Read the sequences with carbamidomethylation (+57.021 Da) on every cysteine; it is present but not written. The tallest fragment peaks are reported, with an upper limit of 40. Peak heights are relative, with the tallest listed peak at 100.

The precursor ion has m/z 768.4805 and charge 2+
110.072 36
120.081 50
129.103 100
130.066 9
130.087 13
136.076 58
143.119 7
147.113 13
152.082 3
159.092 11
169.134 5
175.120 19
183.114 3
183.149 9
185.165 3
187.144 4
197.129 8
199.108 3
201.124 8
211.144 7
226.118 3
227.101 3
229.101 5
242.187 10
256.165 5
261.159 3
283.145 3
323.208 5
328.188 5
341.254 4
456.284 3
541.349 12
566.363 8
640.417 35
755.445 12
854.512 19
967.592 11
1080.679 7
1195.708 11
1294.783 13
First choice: IKVDLIVDVPVLGR - 98%
Mods: none
Chemical formula: C71H126N18O19
Monoisotopic mass: 1534.9447 Da
Mass error: +1.2 ppm
Intensity explained: 30%
Measured neutral mass: 1534.946 Da
Peak labels:
175.12	y1
242.19	b2
328.19	internal VDL
341.25	b3
456.28	b4
541.35	y5
640.42	y6
755.45	y7
854.51	y8
967.59	y9
1080.68	y10
1195.71	y11
1294.78	y12

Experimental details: Origin (species): Arabidopsis thaliana. The sample: strain: Col-0; material: roots; treatment: naphthyl acetic acid; dose: 5 µM; time: 3 days after treatment (17 days growth); medium: 0.3x Murashige and Skoog, 1% sucrose, liquid; extract: anti-GFP co-immunoprecipitation of crosslinked microsomes. Protein digestion was performed with trypsin. Note that the instrument was Q Exactive.